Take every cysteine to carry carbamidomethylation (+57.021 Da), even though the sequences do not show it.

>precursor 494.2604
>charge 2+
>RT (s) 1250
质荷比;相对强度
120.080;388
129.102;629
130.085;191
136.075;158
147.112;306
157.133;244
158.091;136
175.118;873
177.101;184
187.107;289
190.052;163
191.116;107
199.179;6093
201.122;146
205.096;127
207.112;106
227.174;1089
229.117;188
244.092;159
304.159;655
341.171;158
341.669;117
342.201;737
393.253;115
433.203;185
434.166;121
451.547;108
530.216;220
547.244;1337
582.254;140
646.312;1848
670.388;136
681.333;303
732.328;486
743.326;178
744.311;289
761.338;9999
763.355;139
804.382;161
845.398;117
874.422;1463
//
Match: LIDVNEER [99%]
Modifications: none; Elemental formula: C41H70N12O16; Explained intensity: 84%; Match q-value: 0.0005; Source protein: RNA-directed RNA polymerase (rrf-1, G5ECM1); Protein positions: 358-365; Measured neutral mass: 986.506 Da
Explained peaks:
y(1): 175.118
y(2): 304.159
y(3): 433.203
y(4): 547.244
y(5): 646.312
y(6): 761.338
y(7): 874.422
b(2): 227.174
b(3): 342.201
y(1)-NH3: 158.091
y(4)-NH3: 530.216
y(6)-H2O: 743.326
y(6)-NH3: 744.311
a(2): 199.179
int. ID-CO: 201.122
int. ID: 229.117
int. NE: 244.092

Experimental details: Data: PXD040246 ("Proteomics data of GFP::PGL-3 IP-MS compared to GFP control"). Organism of origin: Caenorhabditis elegans. Sample conditions: material: embryos; treatment: heat stress (26 °C); extract: GFP-Trap immunoprecipitation. Cleaved with trypsin. The instrument was Orbitrap Exploris 480, and the fragmentation method was HCD.